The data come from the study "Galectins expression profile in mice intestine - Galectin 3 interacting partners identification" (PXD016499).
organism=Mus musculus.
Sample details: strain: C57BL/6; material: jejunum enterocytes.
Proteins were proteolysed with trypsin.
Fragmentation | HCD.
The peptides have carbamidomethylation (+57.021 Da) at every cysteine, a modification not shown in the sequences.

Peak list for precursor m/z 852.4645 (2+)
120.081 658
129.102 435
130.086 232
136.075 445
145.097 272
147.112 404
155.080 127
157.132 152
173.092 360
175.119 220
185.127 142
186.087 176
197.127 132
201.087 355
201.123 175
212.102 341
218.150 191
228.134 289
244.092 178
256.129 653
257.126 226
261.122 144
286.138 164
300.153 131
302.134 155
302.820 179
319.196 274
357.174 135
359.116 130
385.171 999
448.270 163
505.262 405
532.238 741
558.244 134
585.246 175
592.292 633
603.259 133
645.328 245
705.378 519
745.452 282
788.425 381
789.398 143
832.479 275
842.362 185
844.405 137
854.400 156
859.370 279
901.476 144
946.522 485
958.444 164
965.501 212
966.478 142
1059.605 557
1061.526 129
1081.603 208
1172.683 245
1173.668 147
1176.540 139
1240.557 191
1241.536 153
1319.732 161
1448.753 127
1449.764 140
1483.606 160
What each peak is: 120.08 is imm(F) | 129.10 is y1-H2O | 130.09 is y1-NH3 | 147.11 is y1 | 228.13 is a2 | 256.13 is b2 | 286.14 is SPT internal | 357.17 is a3 | 385.17 is b3 | 448.27 is y4 | 532.24 is b4 | 645.33 is b5 | 745.45 is y7 | 832.48 is y8 | 946.52 is y9 | 1059.61 is y10 | 1172.68 is y11 | 1319.73 is y12
Best match: (+26.02)-TQEFILNSPTVTSIK (probable)
Modified residues: an acetaldehyde adduct on the N-terminus
Theoretical neutral mass: 1702.9142 Da
Precursor error: +0.2 ppm
Bond coverage: 9 of 14
Residues the ladder does not order: T1-Q2, P9-V11, T12-I14